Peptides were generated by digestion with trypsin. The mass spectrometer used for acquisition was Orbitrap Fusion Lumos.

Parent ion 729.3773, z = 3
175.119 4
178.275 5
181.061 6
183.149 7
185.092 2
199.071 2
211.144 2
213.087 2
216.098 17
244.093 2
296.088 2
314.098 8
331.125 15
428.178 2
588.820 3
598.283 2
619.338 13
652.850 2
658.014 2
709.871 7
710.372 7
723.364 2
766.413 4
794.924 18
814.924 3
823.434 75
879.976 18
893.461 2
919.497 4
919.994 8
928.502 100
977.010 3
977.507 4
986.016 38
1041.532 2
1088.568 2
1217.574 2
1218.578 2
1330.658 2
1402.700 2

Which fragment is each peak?
175.119 y(1) | 588.820 y(11)(2+) | 652.850 y(12)(2+) | 709.871 y(13)(2+) | 766.413 y(14)(2+) | 794.924 y(15)(2+) | 823.434 y(16)(2+) | 879.976 y(17)(2+) | 928.502 y(18)(2+) | 619.338 y(18)(3+) | 986.016 y(19)(2+) | 216.098 b(2) | 331.125 b(3) | 428.178 b(4) | 598.283 b(6) | 1088.568 y(10)-17 | 814.924 y(16)-17(2+) | 919.497 y(18)-18(2+) | 919.994 y(18)-17(2+) | 977.010 y(19)-18(2+) | 977.507 y(19)-17(2+) | 1041.532 y(20)-17(2+) | 199.071 b(2)-17 | 314.098 b(3)-17 | 183.149 internal-PI-28 | 185.092 internal-DP-28 | 211.144 internal-PI | 213.087 internal-DP | 244.093 internal-QD | 710.372 y(13)(2+) 13C

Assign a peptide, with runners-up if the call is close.
SQDPIGGLNQASGTSLSEIRR
P(correct): 99%